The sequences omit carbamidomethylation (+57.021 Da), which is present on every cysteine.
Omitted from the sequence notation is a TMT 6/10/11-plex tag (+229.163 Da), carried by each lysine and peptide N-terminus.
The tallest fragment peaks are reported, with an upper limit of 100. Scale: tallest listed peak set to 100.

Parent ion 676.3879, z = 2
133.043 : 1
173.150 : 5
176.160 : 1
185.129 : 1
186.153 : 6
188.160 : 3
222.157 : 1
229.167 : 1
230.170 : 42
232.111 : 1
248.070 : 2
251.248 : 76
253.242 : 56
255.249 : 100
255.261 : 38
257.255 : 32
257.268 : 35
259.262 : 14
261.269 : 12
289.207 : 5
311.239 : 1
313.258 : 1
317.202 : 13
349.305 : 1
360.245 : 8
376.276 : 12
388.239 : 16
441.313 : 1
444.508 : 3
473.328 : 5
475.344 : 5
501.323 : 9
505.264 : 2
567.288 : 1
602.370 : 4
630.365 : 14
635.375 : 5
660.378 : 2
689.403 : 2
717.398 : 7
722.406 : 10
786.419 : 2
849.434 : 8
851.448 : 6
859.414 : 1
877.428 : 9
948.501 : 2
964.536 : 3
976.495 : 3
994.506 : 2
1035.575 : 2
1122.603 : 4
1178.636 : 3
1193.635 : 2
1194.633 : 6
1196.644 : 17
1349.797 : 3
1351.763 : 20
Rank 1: SALESCVK
Certainty: 99%
Runners-up: none
Modified residues: only the fixed ones
Formula: C52[13C]8H104N12[15N]2O18S
Cleavages seen: 7 of 7
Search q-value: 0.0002
Observed mass: 1350.761 Da
Order not shown by the fragments: none
Explained peaks: 230.17 intact tag, 1351.76 parent, 388.24 b(2), 630.37 b(4), 317.20 b(1), 376.28 y(1), 722.41 y(4), 501.32 b(3), 877.43 b(6), 360.25 a(2), 849.43 a(6), 717.40 b(5), 851.45 y(5), 289.21 a(1), 473.33 a(3), 475.34 y(2), 635.38 y(3), 602.37 a(4), 964.54 y(6), 976.50 b(7), 1035.58 y(7), 689.40 a(5), 948.50 a(7), 859.41 b(6)-H2O, 133.04 immonium C(cam)

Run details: The sample was sourced from Cyprinodon variegatus. Liver proteins extracted in urea/thiourea/CHAPS by sonication, acetone precipitated, trypsin digested, TMT10-plex labelled, pooled, high-pH reversed-phase fractionated into 8 fractions; nanoLC (EASY-nLC) ESI-MS/MS on LTQ Orbitrap Elite. Sample conditions: run type: fraction series; material: liver; sex: male; TMT mix: 5 ethinyl estradiol 100 ng/L pools and 5 solvent control (DMSO) pools; time: 7 days exposure. Protease used: trypsin. Measured on LTQ Orbitrap Elite.